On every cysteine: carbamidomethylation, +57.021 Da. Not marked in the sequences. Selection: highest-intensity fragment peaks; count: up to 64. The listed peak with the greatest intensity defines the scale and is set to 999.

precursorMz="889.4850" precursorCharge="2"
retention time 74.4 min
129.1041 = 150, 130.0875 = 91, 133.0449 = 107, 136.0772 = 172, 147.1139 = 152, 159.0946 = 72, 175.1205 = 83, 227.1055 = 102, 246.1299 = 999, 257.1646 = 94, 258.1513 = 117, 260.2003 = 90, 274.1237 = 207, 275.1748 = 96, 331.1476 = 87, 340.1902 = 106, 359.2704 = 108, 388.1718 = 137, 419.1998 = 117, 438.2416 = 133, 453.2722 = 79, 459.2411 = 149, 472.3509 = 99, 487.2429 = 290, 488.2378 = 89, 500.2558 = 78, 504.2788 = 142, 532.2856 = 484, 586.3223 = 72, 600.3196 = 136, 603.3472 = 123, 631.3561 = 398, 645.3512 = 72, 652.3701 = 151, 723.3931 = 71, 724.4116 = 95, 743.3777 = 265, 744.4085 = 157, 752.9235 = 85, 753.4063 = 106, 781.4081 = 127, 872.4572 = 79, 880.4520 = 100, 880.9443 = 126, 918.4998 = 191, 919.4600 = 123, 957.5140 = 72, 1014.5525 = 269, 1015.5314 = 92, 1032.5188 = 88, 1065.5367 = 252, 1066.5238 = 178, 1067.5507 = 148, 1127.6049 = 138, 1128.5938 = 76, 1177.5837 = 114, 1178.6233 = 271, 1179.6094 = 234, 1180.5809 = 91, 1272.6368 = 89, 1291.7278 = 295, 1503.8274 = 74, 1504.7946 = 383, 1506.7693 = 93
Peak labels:
- 147.11: y1 +K
- 275.17: y2 +Q
- 438.24: y3 +Y
- 652.37: y5 +TL
- 781.41: y6 +E
- 1065.54: y8 +FH
- 1178.62: y9 +L
- 1291.73: y10 +I
- 724.41: y12^2 +GV
- 1504.79: y13 +G
- 752.92: y13^2
- 274.12: b2 +CI
- 331.15: b3 +G
- 388.17: b4 +G
- 487.24: b5 +V
- 600.32: b6 +I
- 129.10: y1-H2O
- 130.09: y1-NH3
- 257.16: y2-H2O
- 258.15: y2-NH3
- 744.41: y13-NH3^2
- 743.38: b13-H2O^2
- 133.04: a1
- 246.13: a2
- 459.24: a5
- 880.45: precursor-H2O^2
- 880.94: precursor-NH3^2
- 136.08: imm. Y
Best match: CIGGVILFHETLYQK, 99%
Theoretical neutral mass: 1776.9233 Da
Precursor error: +18.1 ppm
Organism: Homo sapiens
Termini: one end was not made by the enzyme

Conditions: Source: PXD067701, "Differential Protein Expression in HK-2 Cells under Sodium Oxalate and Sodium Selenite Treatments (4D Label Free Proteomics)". The sample analysed here came from Homo sapiens. Conditions of this sample: strain: HK-2; material: cells. The digest was prepared with trypsin. Instrument used: Q Exactive. Fragmentation used: HCD.